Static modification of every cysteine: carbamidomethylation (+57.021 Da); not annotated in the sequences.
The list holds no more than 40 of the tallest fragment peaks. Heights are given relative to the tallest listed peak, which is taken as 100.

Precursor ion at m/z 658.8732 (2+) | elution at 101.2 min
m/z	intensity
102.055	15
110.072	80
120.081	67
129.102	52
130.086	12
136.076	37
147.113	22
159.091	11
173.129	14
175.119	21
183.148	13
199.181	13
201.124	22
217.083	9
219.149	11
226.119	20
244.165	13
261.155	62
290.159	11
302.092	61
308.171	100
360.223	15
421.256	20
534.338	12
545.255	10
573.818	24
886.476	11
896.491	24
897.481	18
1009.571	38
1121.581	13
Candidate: GLHLLEFFVNK - 0.99
Mods: none
Calculated mass: 1315.7289 Da
Error: +2.3 ppm
Matched intensity: 65%
Backbone bonds with an ion: 7 of 10
Neutral mass: 1315.732 Da
Residues whose order the peaks leave open: G1-L2, E6-F8
Interpreted peaks: 308.171 is b3+ | 110.072 is imm(H) | 120.081 is imm(F) | 261.155 is y2+ | 129.102 is y1-H2O+ | 1009.571 is y8+ | 573.818 is y9++ | 896.491 is y7+ | 147.113 is y1+ | 421.256 is b4+ | 360.223 is y3+ | 102.055 is imm(E) | 534.338 is b5+ | 130.086 is y1-NH3+ | 290.159 is b3-H2O+

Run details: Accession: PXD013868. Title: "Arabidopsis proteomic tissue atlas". The sample was taken from Arabidopsis thaliana. The proteins underwent trypsin digestion. The mass spectrometer used was Q Exactive HF, with HCD as the fragmentation method.